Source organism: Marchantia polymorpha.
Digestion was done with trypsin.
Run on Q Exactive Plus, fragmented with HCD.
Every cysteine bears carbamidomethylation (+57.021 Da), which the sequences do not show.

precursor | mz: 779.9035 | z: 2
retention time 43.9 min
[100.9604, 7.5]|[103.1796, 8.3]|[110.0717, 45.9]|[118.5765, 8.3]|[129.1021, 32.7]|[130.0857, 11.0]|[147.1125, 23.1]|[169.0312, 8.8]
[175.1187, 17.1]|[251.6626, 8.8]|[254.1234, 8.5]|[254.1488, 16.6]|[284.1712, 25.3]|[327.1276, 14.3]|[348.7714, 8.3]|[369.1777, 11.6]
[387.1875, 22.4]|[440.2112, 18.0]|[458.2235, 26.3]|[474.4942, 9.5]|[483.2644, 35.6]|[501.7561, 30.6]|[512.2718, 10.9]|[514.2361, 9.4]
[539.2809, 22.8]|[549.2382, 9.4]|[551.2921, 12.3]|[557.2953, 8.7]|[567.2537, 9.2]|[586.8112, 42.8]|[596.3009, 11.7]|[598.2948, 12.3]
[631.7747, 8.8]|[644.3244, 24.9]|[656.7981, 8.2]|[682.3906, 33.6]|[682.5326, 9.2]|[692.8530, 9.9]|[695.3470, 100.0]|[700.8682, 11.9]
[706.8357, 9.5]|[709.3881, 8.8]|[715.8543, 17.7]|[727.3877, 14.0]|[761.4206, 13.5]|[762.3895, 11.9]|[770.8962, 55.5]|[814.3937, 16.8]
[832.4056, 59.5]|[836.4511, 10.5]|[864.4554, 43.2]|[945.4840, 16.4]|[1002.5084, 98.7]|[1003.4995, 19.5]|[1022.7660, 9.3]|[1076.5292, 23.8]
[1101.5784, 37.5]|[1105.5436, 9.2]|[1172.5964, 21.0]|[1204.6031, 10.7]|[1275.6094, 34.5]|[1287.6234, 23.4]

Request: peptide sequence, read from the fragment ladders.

Precursor record: m/z 779.9035 | charge 2+ | neutral mass 1557.792 Da.

From a start of water plus a proton (19.018), the y ions read from the C-terminal end:
y1 147.1125: +128.0947 = K
y2 284.1712: +137.0587 = H
y? 483.2644: +199.0932 = maybe A + Q; order not shown
y? 598.2948: +115.0304 = D
y? 695.3470: +97.0522 = P
y? 832.4056: +137.0586 = H
y? 945.4840: +113.0784 = L/I
y? 1002.5084: +57.0244 = G
y? 1101.5784: +99.0700 = V
y? 1172.5964: +71.0180 = A
y? 1287.6234: +115.0270 = D
From the last y ion to the intact peptide (MH+): 271.18 = unidentified residues

b series, read from the N-terminus, beginning at a proton (1.007):
b? 387.1875: +386.1802 = unidentified residues
b? 458.2235: +71.0360 = A
b? 557.2953: +99.0718 = V
b? 727.3877: +170.0924 = maybe A + V, or G + L/I; order not shown
b? 864.4554: +137.0677 = H
b? 1076.5292: +212.0738 = maybe D + P; order not shown
b? 1204.6031: +128.0739 = maybe Q, or A + G; order not shown
Taking water and the last b ion from MH+ leaves 336.19 = unidentified residues

The complement of y 284.1712 lies 71.03 from b 1204.6031: A

Result: [271.18]DAVGLHPD[128.0739]AHK, incomplete where a mass is shown. Any L could be I.

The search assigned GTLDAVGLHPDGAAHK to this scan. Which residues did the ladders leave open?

The gap of 271.18 is GTL, calculated 271.153.
The gap of 128.0739 is GA, calculated 128.059.
Peptide mass: 1557.790 Da (calculated).

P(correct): 99%
Ion assignments: 110.0717 -> imm H, 129.1021 -> y1-H2O+, 130.0857 -> y1-NH3+, 147.1125 -> y1+, 254.1488 -> b3-H2O+, 284.1712 -> y2+, 369.1777 -> b4-H2O+, 387.1875 -> b4+, 440.2112 -> b5-H2O+, 458.2235 -> b5+, 483.2644 -> y5+, 501.7561 -> y10++, 539.2809 -> b6-H2O+, 549.2382 -> internal PDGAAH, 551.2921 -> y11++, 557.2953 -> b6+, 586.8112 -> y12++, 596.3009 -> b7-H2O+, 598.2948 -> y6+, 644.3244 -> y13++, 695.3470 -> y7+, 700.8682 -> y14++, 706.8357 -> b15++, 709.3881 -> b8-H2O+, 727.3877 -> b8+, 770.8962 -> precursor-H2O++, 814.3937 -> y8-H2O+, 832.4056 -> y8+, 864.4554 -> b9+, 945.4840 -> y9+, 1002.5084 -> y10+, 1076.5292 -> b11+, 1101.5784 -> y11+, 1172.5964 -> y12+, 1204.6031 -> b13+, 1275.6094 -> b14+, 1287.6234 -> y13+